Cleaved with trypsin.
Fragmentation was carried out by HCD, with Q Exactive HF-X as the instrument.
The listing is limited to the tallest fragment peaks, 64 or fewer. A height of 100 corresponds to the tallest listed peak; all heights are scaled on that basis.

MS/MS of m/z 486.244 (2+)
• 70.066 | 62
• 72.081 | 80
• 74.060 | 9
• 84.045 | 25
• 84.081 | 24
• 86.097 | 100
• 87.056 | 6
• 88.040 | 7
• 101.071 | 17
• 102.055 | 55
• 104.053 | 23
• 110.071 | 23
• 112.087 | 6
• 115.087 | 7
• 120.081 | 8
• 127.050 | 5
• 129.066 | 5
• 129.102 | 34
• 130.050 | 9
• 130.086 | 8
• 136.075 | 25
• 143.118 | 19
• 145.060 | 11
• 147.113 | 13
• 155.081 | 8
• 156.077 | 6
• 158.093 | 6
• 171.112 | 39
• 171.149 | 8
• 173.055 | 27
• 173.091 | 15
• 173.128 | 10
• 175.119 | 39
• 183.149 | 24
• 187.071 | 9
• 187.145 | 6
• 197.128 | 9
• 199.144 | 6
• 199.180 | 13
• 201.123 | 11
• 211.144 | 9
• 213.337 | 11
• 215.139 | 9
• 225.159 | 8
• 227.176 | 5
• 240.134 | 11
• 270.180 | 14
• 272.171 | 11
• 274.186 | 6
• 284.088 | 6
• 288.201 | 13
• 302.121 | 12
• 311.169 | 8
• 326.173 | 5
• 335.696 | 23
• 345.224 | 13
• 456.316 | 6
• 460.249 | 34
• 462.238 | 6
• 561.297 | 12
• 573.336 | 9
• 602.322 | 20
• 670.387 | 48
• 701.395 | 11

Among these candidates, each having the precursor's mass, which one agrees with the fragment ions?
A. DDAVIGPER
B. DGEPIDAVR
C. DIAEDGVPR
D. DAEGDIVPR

(B)

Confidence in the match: near certain
Matched peaks: y1 at 175.119 | y2 at 274.186 | y3 at 345.224 | y4 at 460.249 | y5 at 573.336 | y6 at 670.387 | y6++ at 335.696 | b2 at 173.055 | y1-NH3 at 158.093 | b3-H2O at 284.088 | a1 at 88.040 | a2 at 145.060 | internal-AV-CO at 143.118 | internal-AV at 171.112 | internal-PI-CO at 183.149 | internal-GE at 187.071 | internal-PI at 211.144 | internal-PID at 326.173 | P immonium at 70.066 | V immonium at 72.081 | E-H2O immonium at 84.045 | L/I immonium at 86.097 | E immonium at 102.055 | R-NH3 immonium at 112.087